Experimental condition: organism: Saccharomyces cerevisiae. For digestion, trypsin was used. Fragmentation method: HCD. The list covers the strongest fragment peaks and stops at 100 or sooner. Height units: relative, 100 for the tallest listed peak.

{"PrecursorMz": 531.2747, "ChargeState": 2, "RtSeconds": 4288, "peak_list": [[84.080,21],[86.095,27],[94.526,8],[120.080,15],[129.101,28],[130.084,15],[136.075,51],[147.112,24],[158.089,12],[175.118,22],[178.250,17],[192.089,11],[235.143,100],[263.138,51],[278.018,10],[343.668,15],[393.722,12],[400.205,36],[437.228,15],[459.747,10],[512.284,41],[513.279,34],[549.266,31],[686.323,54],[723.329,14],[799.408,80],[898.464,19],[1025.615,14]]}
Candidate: YVIHWSEK - 0.99
Formula: C51H72N12O13 | Calculated monoisotopic mass: 1060.5342 Da | Precursor error: +0.6 ppm | Explained intensity: 74% | Bond coverage: 4 of 7
Peak labels:
* 84.08 = immonium K-NH3
* 86.10 = immonium L/I
* 129.10 = y1-H2O+
* 130.08 = y1-NH3+
* 136.08 = immonium Y
* 147.11 = y1+
* 235.14 = a2+
* 263.14 = b2+
* 343.67 = y5++
* 400.21 = y6++
* 437.23 = internal IHW
* 513.28 = b4+
* 549.27 = y4+
* 686.32 = y5+
* 799.41 = y6+